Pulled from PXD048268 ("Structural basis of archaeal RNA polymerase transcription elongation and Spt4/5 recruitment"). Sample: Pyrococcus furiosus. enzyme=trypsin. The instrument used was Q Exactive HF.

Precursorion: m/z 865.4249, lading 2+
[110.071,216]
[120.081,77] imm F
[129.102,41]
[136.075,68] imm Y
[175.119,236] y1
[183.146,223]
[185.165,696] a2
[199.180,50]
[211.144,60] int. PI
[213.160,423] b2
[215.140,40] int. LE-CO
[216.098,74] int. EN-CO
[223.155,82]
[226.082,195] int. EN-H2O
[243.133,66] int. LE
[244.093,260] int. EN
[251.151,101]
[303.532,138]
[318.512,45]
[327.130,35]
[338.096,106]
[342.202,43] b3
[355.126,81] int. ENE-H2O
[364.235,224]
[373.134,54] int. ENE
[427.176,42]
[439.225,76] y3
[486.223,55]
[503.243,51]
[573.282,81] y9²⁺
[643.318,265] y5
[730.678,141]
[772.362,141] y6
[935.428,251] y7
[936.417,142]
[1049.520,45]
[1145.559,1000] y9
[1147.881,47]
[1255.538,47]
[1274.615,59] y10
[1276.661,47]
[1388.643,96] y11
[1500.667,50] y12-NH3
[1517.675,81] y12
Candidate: VLENEPIYEGFTYR
Probability correct: 0.99
Competing matches: n/a
Molecular formula: C80H116N18O25
Calculated monoisotopic mass: 1728.8359 Da
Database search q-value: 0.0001
Protein: Pyridoxal 5'-phosphate synthase subunit PdxS (pdxS, Q8U0Q6)
Protein positions: 216-229
Species: Pyrococcus furiosus
Observed mass: 1728.835 Da